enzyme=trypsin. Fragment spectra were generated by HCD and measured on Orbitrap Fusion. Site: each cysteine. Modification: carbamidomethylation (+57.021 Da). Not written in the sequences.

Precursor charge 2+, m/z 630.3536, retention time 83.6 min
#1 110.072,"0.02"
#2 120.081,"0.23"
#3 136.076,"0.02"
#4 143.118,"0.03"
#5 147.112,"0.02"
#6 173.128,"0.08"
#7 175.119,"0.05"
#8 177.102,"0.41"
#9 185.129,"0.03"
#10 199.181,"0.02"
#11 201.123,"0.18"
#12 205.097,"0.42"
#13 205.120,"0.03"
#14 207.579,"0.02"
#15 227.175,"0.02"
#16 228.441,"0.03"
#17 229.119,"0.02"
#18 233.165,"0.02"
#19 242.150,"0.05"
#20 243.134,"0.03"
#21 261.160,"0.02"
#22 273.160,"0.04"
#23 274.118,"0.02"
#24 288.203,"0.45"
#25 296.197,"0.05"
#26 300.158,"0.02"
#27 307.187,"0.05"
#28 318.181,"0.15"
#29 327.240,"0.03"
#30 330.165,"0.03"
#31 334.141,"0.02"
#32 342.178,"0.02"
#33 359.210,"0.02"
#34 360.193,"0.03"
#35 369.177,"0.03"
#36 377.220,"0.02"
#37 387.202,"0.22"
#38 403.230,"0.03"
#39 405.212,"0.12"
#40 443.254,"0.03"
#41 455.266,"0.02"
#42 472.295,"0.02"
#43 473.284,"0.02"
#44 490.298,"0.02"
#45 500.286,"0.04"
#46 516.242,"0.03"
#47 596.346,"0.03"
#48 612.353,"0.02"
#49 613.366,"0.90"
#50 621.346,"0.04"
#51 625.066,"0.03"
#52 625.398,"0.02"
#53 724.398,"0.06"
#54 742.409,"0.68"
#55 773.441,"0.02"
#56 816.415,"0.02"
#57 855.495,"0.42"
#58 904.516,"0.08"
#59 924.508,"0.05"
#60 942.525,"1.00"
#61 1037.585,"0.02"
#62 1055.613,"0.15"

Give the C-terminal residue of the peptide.
R = arginine.

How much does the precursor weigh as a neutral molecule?
Using (m/z − 1.00728) × 2, the mass is 1258.693 Da.

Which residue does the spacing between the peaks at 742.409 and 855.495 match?
For a gap of 113.086, the match is leucine or isoleucine (L/I), with residue mass 113.084.

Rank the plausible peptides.
  GFLSIEPLDLR, almost certain, 99%

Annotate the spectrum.
120.081 imm F; 173.128 int(LS-CO); 175.119 y1+; 177.102 a2+; 201.123 int(LS); 205.097 b2+; 229.119 int(LD); 233.165 int(FL-CO); 243.134 int(IE); 261.160 int(FL); 288.203 y2+; 307.187 y5++; 318.181 b3+; 330.165 int(SIE); 377.220 a4+; 387.202 b4-H2O+; 403.230 y3+; 405.212 b4+; 500.286 b5-H2O+; 596.346 y5-NH3+; 613.366 y5+; 621.346 parent-H2O++; 724.398 y6-H2O+; 742.409 y6+; 855.495 y7+; 924.508 y8-H2O+; 942.525 y8+; 1055.613 y9+

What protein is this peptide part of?
Complement C4 (C4, P08649), residues 468 to 478; it is shared, with other genes numbering 2.

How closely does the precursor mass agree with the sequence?
Since the calculated m/z is 630.3533, the error works out to +0.4 ppm.

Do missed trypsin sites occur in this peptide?
No, none.

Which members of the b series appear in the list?
b2, b3 and b4.